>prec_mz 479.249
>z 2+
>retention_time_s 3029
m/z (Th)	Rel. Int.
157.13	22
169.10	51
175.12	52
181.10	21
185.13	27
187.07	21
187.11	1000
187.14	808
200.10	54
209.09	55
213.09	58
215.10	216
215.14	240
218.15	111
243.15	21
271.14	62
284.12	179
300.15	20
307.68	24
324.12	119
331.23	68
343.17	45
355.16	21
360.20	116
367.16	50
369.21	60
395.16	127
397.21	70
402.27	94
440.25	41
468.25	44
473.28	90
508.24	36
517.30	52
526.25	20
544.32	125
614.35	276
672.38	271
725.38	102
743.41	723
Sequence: DVEPDALAK (almost certain)
Intensity explained: 40% | Bond coverage: 6 of 8 | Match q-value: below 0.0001 | Organism: Ruegeria pomeroyi | Measured neutral mass: 956.483 Da
Ions assigned:
ion	m/z
a2	187.11
b2	215.10
y2	218.15
int PDA	284.12
int DAL	300.15
y6 2+	307.68
y3	331.23
int PDAL	397.21
y4	402.27
int PDALA	468.25
y5	517.30
y6	614.35
y7-H2O	725.38
Probable co-eluting peptide: TLAGAAIGGAR [z=2] - y1 175.12, b2 215.14, y4 360.20, y5 473.28, y6 544.32, y8 672.38, y9 743.41

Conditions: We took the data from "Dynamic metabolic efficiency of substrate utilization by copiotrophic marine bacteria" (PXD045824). The study's record names Alteromonas macleodii and Ruegeria pomeroyi DSS-3. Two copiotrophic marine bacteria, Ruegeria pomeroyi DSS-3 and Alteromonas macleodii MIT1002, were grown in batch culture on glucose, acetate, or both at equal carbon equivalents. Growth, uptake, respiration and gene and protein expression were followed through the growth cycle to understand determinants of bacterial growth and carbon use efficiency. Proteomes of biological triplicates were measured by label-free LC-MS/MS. Conditions of this sample: strain: DSS-3; material: cells; medium: glucose + acetate. The proteins were cleaved with trypsin. MS/MS acquired on Orbitrap Fusion.